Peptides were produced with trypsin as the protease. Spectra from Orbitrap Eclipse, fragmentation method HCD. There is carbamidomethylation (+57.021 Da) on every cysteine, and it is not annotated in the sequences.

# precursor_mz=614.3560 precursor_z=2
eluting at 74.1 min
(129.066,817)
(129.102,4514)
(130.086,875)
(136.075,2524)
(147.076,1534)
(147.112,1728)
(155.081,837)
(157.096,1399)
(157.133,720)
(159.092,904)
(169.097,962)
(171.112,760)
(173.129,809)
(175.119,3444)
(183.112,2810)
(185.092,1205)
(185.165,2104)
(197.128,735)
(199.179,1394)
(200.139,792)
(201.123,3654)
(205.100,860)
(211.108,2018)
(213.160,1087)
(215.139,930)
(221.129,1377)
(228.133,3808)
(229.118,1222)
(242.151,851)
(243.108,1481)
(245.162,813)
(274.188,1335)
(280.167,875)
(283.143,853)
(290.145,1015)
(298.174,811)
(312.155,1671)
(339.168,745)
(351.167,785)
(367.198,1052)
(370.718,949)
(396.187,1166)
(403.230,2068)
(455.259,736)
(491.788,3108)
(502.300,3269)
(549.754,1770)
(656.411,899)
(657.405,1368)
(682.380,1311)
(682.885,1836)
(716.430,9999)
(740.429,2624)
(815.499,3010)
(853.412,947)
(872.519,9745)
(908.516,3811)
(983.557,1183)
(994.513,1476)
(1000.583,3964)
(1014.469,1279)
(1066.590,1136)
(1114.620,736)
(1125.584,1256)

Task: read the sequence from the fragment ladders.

From precursor m/z 614.3560 and charge 2+, the neutral mass comes to 1226.697 Da.

y series (read from the C-terminus; start 19.018, water plus a proton):
y1 175.119: +156.101 = R
y2 290.145: +115.026 = D
y3 403.230: +113.085 = L/I
y4 502.300: +99.070 = V
y6 716.430: +214.130 = a gap consistent with L/I + T
y7 815.499: +99.069 = V
y8 872.519: +57.020 = G
y9 1000.583: +128.064 = Q
y10 1114.620: +114.037 = N
Remaining mass between the last y ion and MH+: 113.08 = L/I

That gives LNQGV<gap 214.130>VLDR; these steps do not settle the rest. Mass does not tell L from I, so L stands for either.

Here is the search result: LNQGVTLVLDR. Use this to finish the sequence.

TL weighs 214.132, for the gap of 214.130.
The peptide's calculated mass is 1226.698 Da.

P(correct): 0.99
Marked peaks:
int. GV-CO	129.10
int. GV	157.10
int. VT-CO	173.13
y1	175.12
int. VT-H2O	183.11
int. LV-CO	185.17
int. TL-H2O	197.13
a2	200.14
int. VT	201.12
b2-NH3	211.11
int. LV	213.16
int. TL	215.14
b2	228.13
int. LD	229.12
int. NQ	243.11
y2	290.15
b3-NH3	339.17
b4-NH3	396.19
y3	403.23
y9-H2O++	491.79
y4	502.30
y6	716.43
y7	815.50
y8	872.52
y9-NH3	983.56
y9	1000.58
y10	1114.62